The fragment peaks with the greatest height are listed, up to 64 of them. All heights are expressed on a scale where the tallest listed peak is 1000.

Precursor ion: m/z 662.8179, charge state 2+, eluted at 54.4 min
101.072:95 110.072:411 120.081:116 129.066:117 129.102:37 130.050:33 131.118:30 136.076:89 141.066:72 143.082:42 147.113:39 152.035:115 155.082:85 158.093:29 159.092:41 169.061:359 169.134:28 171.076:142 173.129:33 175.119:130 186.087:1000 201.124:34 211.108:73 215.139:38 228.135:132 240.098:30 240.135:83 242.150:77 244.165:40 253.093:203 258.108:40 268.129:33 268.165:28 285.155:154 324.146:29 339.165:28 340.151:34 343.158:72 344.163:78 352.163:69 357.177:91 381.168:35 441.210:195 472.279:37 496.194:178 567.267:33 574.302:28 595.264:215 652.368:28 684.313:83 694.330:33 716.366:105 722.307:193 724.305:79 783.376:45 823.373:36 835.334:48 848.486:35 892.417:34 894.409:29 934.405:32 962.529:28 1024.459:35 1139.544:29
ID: GQVQEVGWHDVA, 75%
Peaks accounted for: {"101.072": "Imm-Q", "110.072": "Imm-H", "158.093": "a2", "159.092": "Imm-W", "169.061": "b2-NH3", "186.087": "b2", "228.135": "int QV", "240.098": "int QE-H2O", "253.093": "int HD", "258.108": "int QE", "268.129": "b3-NH3", "285.155": "b3", "324.146": "int WH", "339.165": "int VQE-H2O", "352.163": "int HDV", "357.177": "int VQE", "381.168": "int GWH", "441.210": "y4", "496.194": "int GWHD", "684.313": "y6", "783.376": "y7", "894.409": "y8-H2O", "1139.544": "y10"}

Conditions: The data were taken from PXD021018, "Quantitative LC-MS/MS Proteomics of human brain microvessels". The biological source of the sample is Homo sapiens. Experimental condition: material: brain microvessels; extract: tryptic peptides (FASP). The digest was prepared with trypsin. Setup: Q Exactive HF, HCD.